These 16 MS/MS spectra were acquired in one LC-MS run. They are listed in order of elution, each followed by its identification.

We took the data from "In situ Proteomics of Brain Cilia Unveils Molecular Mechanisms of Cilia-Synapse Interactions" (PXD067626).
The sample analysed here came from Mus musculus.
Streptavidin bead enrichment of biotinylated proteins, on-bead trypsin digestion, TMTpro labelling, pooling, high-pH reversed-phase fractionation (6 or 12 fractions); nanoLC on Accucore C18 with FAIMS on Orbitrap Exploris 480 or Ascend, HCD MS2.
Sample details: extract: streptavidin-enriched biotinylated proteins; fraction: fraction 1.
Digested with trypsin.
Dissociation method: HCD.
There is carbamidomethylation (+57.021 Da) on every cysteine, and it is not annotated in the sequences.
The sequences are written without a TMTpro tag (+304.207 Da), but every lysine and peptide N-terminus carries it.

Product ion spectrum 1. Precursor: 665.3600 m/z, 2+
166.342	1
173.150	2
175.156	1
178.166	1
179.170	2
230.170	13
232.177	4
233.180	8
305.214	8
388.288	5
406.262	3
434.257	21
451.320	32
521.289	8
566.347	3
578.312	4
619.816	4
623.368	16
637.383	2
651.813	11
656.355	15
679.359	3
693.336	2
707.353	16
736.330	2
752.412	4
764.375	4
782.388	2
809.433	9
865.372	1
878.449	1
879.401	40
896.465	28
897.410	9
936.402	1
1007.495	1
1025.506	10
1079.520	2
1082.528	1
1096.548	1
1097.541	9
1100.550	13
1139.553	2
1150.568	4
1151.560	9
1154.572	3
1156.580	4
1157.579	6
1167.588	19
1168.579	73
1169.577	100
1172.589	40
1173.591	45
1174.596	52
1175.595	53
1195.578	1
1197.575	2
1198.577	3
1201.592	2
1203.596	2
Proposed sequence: ESGEGDK (99%)
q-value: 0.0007; Protein: Kinesin-like protein KIF21A (Kif21a, Q9QXL2); Organism: Mus musculus
Fragment annotation: 879.40 (b6), 451.32 (y1), 896.47 (y6), 434.26 (b1), 707.35 (b4), 623.37 (y3), 656.36 (p-H2O++), 809.43 (y5), 305.21 (cleaved tag), 521.29 (b2), 752.41 (y4), 578.31 (b3), 764.38 (b5), 679.36 (a4), 406.26 (a1), 566.35 (y2), 878.45 (y6-H2O)

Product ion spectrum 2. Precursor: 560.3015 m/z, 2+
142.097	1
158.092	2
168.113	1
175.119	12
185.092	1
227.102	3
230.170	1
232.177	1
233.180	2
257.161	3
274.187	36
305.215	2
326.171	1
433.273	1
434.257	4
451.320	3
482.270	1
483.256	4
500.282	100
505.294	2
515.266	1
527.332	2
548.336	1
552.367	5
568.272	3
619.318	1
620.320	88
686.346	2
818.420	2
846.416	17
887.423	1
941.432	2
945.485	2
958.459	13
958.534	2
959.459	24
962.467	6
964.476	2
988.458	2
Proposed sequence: EADPEVR (98%)
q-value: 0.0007; Protein: Importin-4 (Ipo4, Q8VI75); Organism: Mus musculus
Fragment annotation: 500.28 (y4), 620.32 (b3), 274.19 (y2), 846.42 (b5), 175.12 (y1), 434.26 (b1), 483.26 (y4-NH3), 227.10 (PE internal), 257.16 (y2-NH3), 945.49 (b6), 158.09 (y1-NH3), 818.42 (a5), 505.29 (b2), 686.35 (y6), 305.22 (cleaved tag), 326.17 (PEV internal), 482.27 (y4-H2O)

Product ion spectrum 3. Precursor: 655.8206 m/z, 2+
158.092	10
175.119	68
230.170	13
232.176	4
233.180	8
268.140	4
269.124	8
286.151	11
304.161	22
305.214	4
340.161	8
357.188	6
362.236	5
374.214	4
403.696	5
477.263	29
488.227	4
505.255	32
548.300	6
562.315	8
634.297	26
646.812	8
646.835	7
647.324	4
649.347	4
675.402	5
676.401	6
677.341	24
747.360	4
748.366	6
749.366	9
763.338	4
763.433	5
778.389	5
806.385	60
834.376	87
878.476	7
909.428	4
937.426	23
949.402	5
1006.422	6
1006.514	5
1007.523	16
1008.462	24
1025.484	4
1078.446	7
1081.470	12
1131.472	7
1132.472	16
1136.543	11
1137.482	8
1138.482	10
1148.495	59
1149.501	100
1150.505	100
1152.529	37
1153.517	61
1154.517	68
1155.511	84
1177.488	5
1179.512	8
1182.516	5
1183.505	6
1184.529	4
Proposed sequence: GDAEEMAQR (99%)
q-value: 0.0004; Protein: Band 4.1-like protein 2 (Epb41l2, O70318); Organism: Mus musculus
Fragment annotation: 834.38 (y7), 175.12 (y1), 806.39 (b5), 505.26 (y4), 477.26 (b2), 634.30 (y5), 677.34 (b4), 1008.46 (b7), 937.43 (b6), 286.15 (y2-NH3), 158.09 (y1-NH3), 646.81 (p-H2O++), 548.30 (b3), 357.19 (y3-NH3), 778.39 (a5), 949.40 (y8), 362.24 (b1), 374.21 (y3), 909.43 (a6), 488.23 (y4-NH3), 305.21 (cleaved tag), 763.34 (y6), 649.35 (a4)

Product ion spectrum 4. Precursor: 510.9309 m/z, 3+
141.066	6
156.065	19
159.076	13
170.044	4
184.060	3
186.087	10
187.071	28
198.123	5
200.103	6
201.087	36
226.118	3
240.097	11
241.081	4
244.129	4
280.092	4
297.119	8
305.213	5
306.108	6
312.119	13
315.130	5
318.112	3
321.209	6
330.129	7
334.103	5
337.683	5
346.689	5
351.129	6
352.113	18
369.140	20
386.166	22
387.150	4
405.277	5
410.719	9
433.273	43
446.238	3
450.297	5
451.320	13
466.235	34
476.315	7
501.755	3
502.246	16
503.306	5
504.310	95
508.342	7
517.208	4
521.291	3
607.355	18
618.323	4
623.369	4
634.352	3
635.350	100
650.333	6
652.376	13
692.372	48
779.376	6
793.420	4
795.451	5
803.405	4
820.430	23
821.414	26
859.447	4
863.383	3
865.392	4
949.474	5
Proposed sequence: SEEEEDGK (90%)
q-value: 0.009; Protein: DNA topoisomerase 1 (Top1, Q04750); Organism: Mus musculus
Fragment annotation: 451.32 (y1), 508.34 (y2), 650.33 (b3), 779.38 (b4), 305.21 (cleaved tag), 623.37 (y3), 521.29 (b2)

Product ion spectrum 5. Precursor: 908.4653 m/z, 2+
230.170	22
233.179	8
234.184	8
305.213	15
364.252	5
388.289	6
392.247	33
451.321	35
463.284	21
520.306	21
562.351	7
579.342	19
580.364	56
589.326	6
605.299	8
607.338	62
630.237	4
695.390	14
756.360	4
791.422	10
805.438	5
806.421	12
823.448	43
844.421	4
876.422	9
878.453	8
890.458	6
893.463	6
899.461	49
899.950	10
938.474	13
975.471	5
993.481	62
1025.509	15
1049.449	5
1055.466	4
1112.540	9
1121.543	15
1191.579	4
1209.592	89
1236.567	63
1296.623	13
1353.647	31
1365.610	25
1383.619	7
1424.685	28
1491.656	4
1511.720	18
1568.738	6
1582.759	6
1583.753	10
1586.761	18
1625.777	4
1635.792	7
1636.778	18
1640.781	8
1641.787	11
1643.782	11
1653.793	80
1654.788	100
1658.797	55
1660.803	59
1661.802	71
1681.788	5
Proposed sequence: SAGSPSSDQDEK (99%)
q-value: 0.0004; Protein: Protein PRRC2C (Prrc2c, Q3TLH4); Organism: Mus musculus
Fragment annotation: 1209.59 (y8), 1236.57 (b10), 607.34 (b4), 993.48 (b8), 580.36 (y2), 899.46 (p-H2O++), 823.45 (y4), 451.32 (y1), 392.25 (b1), 1353.65 (y10), 1424.69 (y11), 1365.61 (b11), 520.31 (b3), 463.28 (b2), 579.34 (a4), 1121.54 (b9), 305.21 (cleaved tag), 1025.51 (y6), 695.39 (y3), 938.47 (y5), 1296.62 (y9), 806.42 (y4-NH3), 899.95 (p-NH3++), 791.42 (b6), 1112.54 (y7), 878.45 (b7), 605.30 (y8++), 562.35 (y2-H2O), 589.33 (b4-H2O), 364.25 (a1), 805.44 (y4-H2O), 975.47 (b8-H2O), 630.24 (PSSDQD internal), 1191.58 (y8-H2O)

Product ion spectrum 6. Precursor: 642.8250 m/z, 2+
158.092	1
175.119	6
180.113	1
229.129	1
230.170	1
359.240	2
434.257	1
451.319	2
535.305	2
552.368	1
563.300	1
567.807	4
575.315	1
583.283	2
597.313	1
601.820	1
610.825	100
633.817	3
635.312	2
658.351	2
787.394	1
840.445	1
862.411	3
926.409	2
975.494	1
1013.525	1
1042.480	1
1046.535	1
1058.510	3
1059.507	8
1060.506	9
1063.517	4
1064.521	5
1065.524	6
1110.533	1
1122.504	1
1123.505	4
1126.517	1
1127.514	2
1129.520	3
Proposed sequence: EEM[+15.9949]SELAR (90%)
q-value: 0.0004; Protein: Unconventional myosin-XVIIIa (Myo18a, Q9JMH9); Organism: Mus musculus
Fragment annotation: 610.83 (p-CH4SO++), 175.12 (y1), 862.41 (b5-CH4SO), 633.82 (p-H2O++), 359.24 (y3), 926.41 (b5), 658.35 (y6-CH4SO), 535.31 (a2), 787.39 (y7-CH4SO), 1046.54 (b7-CH4SO), 434.26 (b1), 975.49 (b6-CH4SO), 158.09 (y1-NH3), 563.30 (b2), 229.13 (y2-NH3), 575.32 (y5), 1110.53 (b7)

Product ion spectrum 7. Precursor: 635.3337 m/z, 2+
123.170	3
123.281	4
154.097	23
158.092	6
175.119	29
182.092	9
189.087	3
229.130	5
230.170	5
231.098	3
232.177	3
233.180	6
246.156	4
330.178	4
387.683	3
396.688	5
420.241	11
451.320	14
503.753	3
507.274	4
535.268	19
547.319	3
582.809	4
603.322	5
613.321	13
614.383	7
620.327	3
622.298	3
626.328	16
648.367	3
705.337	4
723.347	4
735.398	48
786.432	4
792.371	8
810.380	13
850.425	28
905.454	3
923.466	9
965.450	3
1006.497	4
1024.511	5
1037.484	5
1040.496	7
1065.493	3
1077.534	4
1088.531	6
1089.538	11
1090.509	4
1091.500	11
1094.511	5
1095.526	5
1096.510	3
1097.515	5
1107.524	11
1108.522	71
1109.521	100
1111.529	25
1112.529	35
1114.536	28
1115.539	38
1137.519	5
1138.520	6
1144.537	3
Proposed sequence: DDSTSLTAR (99%)
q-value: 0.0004; Protein: Myomegalin (Pde4dip, Q80YT7); Organism: Mus musculus
Fragment annotation: 735.40 (y7), 175.12 (y1), 850.43 (y8), 535.27 (b2), 626.33 (p-H2O++), 810.38 (b5), 420.24 (b1), 923.47 (b6), 792.37 (b5-H2O), 158.09 (y1-NH3), 229.13 (y2-NH3), 1024.51 (b7), 330.18 (y3-NH3), 246.16 (y2), 1077.53 (b8-H2O), 723.35 (b4), 705.34 (b4-H2O), 1006.50 (b7-H2O), 507.27 (a2), 905.45 (b6-H2O), 648.37 (y6), 547.32 (y5), 622.30 (b3)

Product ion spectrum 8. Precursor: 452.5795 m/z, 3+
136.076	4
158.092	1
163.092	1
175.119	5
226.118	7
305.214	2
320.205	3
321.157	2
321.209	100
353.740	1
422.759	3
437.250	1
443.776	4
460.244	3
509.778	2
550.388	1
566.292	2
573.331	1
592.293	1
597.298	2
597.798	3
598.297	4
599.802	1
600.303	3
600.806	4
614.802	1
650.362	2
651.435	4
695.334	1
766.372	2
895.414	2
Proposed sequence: REAEEVYR (90%)
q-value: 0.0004; Protein: Putative RNA-binding protein Luc7-like 2 (Luc7l2, Q7TNC4); Organism: Mus musculus
Fragment annotation: 175.12 (y1), 136.08 (imm(Y)), 460.24 (b5++), 509.78 (b6++), 895.41 (y7), 321.16 (y2-NH3), 566.29 (y4), 766.37 (y6), 305.21 (cleaved tag), 695.33 (y5), 437.25 (y3), 158.09 (y1-NH3), 573.33 (b2-NH3)

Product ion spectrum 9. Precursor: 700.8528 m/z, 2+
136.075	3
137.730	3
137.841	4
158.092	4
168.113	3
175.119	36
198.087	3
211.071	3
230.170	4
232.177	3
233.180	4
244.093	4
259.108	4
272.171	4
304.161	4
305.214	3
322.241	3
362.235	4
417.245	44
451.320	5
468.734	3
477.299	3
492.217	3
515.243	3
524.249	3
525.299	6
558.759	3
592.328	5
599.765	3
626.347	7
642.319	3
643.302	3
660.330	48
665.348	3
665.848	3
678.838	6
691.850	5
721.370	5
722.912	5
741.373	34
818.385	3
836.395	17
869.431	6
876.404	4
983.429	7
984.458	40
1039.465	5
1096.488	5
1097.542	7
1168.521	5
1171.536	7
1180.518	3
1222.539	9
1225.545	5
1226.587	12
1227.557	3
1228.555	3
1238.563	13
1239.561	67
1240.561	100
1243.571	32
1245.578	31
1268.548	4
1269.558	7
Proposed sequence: GYTDQDLER (99%)
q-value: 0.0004; Protein: ATP-binding cassette sub-family D member 2 (Abcd2, Q61285); Organism: Mus musculus
Fragment annotation: 660.33 (y5), 417.25 (y3), 984.46 (b6), 175.12 (y1), 741.37 (b4), 1226.59 (b8), 1097.54 (b7), 626.35 (b3), 525.30 (b2), 869.43 (b5), 691.85 (p-H2O++), 1039.47 (y8), 362.24 (b1), 158.09 (y1-NH3), 304.16 (y2), 876.40 (y7), 305.21 (cleaved tag), 642.32 (y5-H2O), 136.08 (imm(Y)), 643.30 (y5-NH3), 515.24 (y4-NH3)

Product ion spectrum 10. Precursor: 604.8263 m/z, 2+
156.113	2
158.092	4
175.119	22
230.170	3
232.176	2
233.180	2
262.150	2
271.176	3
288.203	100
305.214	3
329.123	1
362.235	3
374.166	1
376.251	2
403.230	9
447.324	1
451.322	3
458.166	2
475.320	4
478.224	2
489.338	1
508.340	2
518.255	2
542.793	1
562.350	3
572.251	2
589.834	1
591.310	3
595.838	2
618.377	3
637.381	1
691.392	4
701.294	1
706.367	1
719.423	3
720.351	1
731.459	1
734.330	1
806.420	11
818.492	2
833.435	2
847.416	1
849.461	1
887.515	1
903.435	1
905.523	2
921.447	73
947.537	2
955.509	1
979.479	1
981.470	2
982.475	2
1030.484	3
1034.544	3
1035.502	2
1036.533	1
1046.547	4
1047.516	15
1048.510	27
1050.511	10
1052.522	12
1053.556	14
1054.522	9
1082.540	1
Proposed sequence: GLSEDDIR (99%)
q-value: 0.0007; Protein: Atypical kinase COQ8B, mitochondrial (Coq8b, Q566J8); Organism: Mus musculus
Fragment annotation: 288.20 (y2), 921.45 (b6), 175.12 (y1), 806.42 (b5), 403.23 (y3), 158.09 (y1-NH3), 691.39 (b4), 475.32 (b2), 271.18 (y2-NH3), 362.24 (b1), 305.21 (cleaved tag), 562.35 (b3), 518.26 (y4), 447.32 (a2), 903.44 (b6-H2O), 734.33 (y6), 847.42 (y7)

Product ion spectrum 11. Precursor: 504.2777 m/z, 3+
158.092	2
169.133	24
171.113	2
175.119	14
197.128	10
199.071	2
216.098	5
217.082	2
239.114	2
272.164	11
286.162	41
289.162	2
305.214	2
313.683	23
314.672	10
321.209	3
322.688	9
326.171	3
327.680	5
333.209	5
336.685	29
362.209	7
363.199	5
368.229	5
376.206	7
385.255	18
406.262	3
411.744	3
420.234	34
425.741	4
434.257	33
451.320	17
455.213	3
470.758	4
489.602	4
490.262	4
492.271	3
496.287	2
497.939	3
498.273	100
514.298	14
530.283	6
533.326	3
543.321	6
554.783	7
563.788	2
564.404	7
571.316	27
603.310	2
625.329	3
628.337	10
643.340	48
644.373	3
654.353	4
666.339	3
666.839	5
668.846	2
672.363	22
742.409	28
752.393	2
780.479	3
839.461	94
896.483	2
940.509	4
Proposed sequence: EHTPVEEPLR (99%)
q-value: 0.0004; Protein: Calmodulin-regulated spectrin-associated protein 1 (Camsap1, A2AHC3); Organism: Mus musculus
Fragment annotation: 498.27 (p-H2O+++), 839.46 (y7), 643.34 (y5), 286.16 (b2++), 420.23 (y7++), 434.26 (b1), 336.69 (b3++), 742.41 (y6), 571.32 (b2), 169.13 (PV-CO internal), 672.36 (b3), 385.26 (y3), 514.30 (y4), 175.12 (y1), 197.13 (PV internal), 554.78 (b7-H2O++), 376.21 (b4-H2O++), 543.32 (a2), 530.28 (y9-H2O++), 368.23 (y3-NH3), 363.20 (y6-NH3++), 327.68 (b3-H2O++), 940.51 (y8), 470.76 (y8++), 425.74 (b5-H2O++), 490.26 (b6-H2O++), 654.35 (b3-H2O), 625.33 (y5-H2O), 326.17 (PVE internal), 644.37 (a3), 406.26 (a1), 455.21 (PVEE internal), 603.31 (b8-H2O++), 563.79 (b7++), 158.09 (y1-NH3), 305.21 (cleaved tag), 496.29 (y4-H2O), 239.11 (HT internal)

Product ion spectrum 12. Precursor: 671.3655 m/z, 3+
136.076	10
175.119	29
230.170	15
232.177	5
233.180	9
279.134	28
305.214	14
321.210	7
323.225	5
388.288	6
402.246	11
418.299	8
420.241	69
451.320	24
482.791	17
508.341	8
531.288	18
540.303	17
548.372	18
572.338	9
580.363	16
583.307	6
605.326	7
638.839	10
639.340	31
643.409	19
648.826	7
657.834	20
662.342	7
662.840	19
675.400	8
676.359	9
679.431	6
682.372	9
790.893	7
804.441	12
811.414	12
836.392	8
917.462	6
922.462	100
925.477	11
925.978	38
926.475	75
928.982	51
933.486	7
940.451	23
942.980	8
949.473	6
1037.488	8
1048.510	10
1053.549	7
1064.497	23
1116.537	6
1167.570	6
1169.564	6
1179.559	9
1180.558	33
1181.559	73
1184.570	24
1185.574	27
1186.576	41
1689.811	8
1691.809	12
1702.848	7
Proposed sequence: LQEEEDREVEK (90%)
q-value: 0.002; Protein: Ras association domain-containing protein 2 (Rassf2, Q8BMS9); Organism: Mus musculus
Fragment annotation: 451.32 (y1), 482.79 (y5++), 540.30 (y6++), 580.36 (y2), 305.21 (cleaved tag), 804.44 (b4), 1048.51 (b6), 675.40 (b3), 418.30 (b1), 933.49 (b5), 679.43 (y3)

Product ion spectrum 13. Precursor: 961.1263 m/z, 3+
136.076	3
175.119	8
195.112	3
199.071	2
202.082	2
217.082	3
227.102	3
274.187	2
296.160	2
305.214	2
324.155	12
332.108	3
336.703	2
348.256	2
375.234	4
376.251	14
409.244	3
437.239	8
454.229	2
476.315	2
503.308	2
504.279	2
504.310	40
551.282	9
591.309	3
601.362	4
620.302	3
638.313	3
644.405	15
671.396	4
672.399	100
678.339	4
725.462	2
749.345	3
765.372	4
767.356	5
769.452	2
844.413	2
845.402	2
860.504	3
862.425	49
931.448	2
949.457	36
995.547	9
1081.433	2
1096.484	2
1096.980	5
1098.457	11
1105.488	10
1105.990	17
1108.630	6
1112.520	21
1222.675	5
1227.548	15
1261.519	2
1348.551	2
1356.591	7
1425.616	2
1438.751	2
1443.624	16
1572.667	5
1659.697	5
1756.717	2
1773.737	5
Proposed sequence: AQPAPPELNSESEDYSPSSSETVR (99%)
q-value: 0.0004; Protein: Serine/threonine-protein kinase DCLK1 (Dclk1, Q9JLM8); Organism: Mus musculus
Fragment annotation: 672.40 (b4), 862.43 (y8), 504.31 (b2), 949.46 (y9), 1112.52 (y10), 1105.99 (y20++ iso1), 1443.62 (y13), 644.41 (a4), 1227.55 (y11), 376.25 (b1), 324.16 (PPE internal), 1105.49 (y20++), 551.28 (PPELN internal), 995.55 (b7), 175.12 (y1), 437.24 (PPEL internal), 1356.59 (y12), 1108.63 (b8), 1773.74 (y16), 1659.70 (y15), 1096.98 (y20-NH3++), 1222.68 (b9), 1572.67 (y14), 375.23 (y3), 601.36 (b3), 678.34 (y6), 765.37 (y7), 217.08 (SE internal), 638.31 (PPELNS internal), 591.31 (y5), 195.11 (PP internal), 227.10 (PE internal), 332.11 (SED internal), 136.08 (imm(Y)), 348.26 (a1), 476.32 (a2), 1096.48 (y20-H2O++), 769.45 (b5), 844.41 (y8-H2O), 1438.75 (b11), 504.28 (y4), 931.45 (y9-H2O), 1756.72 (y16-NH3), 274.19 (y2), 845.40 (y8-NH3), 199.07 (SE-H2O internal), 454.23 (PELN internal), 296.16 (y5++), 1425.62 (y13-H2O), 202.08 (NS internal), 305.21 (cleaved tag)

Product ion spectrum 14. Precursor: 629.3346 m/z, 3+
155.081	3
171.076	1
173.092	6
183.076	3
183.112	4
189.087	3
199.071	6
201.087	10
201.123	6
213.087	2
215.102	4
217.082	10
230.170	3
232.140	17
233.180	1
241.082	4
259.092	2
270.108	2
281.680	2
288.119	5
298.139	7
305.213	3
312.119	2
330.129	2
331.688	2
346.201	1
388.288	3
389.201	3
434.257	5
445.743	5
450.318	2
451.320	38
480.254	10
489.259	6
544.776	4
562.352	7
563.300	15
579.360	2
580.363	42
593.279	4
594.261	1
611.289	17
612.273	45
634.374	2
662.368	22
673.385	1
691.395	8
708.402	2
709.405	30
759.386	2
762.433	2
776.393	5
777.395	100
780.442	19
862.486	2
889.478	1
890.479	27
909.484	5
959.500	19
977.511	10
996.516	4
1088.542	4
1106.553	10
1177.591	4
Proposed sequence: EEVDISEAEEK (99%)
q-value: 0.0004; Protein: Syndecan-2 (Sdc2, P43407); Organism: Mus musculus
Fragment annotation: 777.40 (b4), 580.36 (y2), 451.32 (y1), 709.41 (y3), 890.48 (b5), 662.37 (b3), 959.50 (b6-H2O), 780.44 (y4), 563.30 (b2), 201.09 (EA internal), 1106.55 (b7), 217.08 (SE internal), 977.51 (b6), 691.40 (y3-H2O), 562.35 (y2-H2O), 199.07 (SE-H2O internal), 173.09 (EA-CO internal), 201.12 (IS internal), 434.26 (b1), 288.12 (SEA internal), 909.48 (y5), 996.52 (y6), 241.08 (EE-H2O internal), 1177.59 (b8), 215.10 (VD internal), 1088.54 (b7-H2O), 183.11 (IS-H2O internal), 189.09 (SE-CO internal), 305.21 (cleaved tag), 183.08 (EA-H2O internal), 759.39 (b4-H2O), 762.43 (y4-H2O), 281.68 (y2-H2O++), 259.09 (EE internal), 270.11 (SEA-H2O internal), 634.37 (a3), 330.13 (EAE internal), 862.49 (a5), 312.12 (EAE-H2O internal), 346.20 (y3-H2O++)

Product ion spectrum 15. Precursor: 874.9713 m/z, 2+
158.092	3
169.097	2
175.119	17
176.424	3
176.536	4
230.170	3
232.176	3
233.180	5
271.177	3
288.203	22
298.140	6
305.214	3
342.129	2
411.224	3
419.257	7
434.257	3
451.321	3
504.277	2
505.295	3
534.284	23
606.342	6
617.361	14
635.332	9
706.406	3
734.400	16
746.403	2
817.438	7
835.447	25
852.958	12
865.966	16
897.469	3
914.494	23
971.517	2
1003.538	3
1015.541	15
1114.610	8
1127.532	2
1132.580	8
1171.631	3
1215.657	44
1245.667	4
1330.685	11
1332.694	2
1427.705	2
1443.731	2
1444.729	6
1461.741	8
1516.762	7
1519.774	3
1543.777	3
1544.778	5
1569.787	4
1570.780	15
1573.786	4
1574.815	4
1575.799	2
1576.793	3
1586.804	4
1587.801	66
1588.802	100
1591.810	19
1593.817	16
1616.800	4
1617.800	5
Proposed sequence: NDTVTPAELSELR (99%)
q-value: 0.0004; Protein: Phosphatidylinositol 4-kinase alpha (Pi4ka, E9Q3L2); Organism: Mus musculus
Fragment annotation: 1215.66 (y11), 835.45 (b5), 534.28 (b2), 914.49 (y8), 288.20 (y2), 175.12 (y1), 865.97 (p-H2O++), 734.40 (b4), 1015.54 (y9), 617.36 (y5), 1330.69 (y12), 635.33 (b3), 1461.74 (b11), 1132.58 (b8), 1114.61 (y10), 419.26 (b1), 817.44 (y7), 298.14 (PAE internal), 1574.82 (b12), 1245.67 (b9), 706.41 (a4), 1003.54 (b7), 897.47 (y8-NH3), 305.21 (cleaved tag), 158.09 (y1-NH3), 271.18 (y2-NH3), 411.22 (PAEL internal), 1443.73 (b11-H2O), 504.28 (y4), 1332.69 (b10), 169.10 (PA internal), 746.40 (y6)

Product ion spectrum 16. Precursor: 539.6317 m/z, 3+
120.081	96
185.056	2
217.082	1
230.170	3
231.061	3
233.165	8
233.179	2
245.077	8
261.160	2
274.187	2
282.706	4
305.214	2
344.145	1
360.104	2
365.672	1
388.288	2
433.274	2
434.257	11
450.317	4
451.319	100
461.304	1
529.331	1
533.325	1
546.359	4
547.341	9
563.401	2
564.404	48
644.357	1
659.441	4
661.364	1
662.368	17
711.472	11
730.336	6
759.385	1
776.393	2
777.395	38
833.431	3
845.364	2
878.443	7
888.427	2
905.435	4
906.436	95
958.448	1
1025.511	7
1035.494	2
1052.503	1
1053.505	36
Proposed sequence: QLLIDPEDDVR (90%)
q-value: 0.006
Fragment annotation: 730.34 (y6), 659.44 (b3), 546.36 (b2), 305.21 (cleaved tag), 274.19 (y2), 433.27 (b1), 845.36 (y7), 365.67 (y6++), 529.33 (b2-NH3), 958.45 (y8)